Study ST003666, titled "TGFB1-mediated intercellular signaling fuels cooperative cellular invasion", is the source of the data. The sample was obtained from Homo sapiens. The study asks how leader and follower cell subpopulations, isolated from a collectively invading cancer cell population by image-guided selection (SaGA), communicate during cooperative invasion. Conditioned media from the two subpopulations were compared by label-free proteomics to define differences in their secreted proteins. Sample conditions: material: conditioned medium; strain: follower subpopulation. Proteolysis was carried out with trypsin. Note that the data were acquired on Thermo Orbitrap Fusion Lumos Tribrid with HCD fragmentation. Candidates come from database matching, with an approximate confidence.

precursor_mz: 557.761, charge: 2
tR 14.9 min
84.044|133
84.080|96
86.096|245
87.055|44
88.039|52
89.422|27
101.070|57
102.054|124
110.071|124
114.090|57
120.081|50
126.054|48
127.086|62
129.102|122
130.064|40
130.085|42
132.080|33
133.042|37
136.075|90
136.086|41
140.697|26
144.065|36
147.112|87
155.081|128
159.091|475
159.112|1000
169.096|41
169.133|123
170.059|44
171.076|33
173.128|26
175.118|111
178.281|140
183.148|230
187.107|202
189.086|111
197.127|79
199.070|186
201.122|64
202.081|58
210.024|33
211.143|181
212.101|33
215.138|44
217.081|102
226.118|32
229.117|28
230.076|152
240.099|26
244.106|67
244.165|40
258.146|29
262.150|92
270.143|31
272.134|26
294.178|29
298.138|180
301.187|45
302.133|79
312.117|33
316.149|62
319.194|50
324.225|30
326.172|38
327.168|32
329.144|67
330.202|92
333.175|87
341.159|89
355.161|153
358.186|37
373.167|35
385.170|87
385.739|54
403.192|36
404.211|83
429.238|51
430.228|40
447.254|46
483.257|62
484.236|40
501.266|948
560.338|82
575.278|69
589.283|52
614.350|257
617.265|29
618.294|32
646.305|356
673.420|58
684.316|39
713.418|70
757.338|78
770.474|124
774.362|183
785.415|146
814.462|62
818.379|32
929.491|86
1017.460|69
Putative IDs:
- PGWQGWNNR - fairly high, 85%
Mods: none
Molecular formula: C50H67N17O13
Monoisotopic mass: 1113.5104 Da
Intensity explained: 19%
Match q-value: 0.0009
Source protein: Calsyntenin-1 (CLSTN1, O94985)
Organism: Homo sapiens
Precursor neutral mass: 1113.507 Da
Stretches of unproven order: W6-N8
What each peak is: 84.044 [immonium Q-NH3], 87.055 [immonium N], 101.070 [immonium Q], 127.086 [a2], 155.081 [b2], 159.091 [immonium W], 175.118 [y1], 272.134 [y2-NH3], 341.159 [b3], 589.283 [y4], 646.305 [y5], 757.338 [y6-NH3], 774.362 [y6], 1017.460 [y8]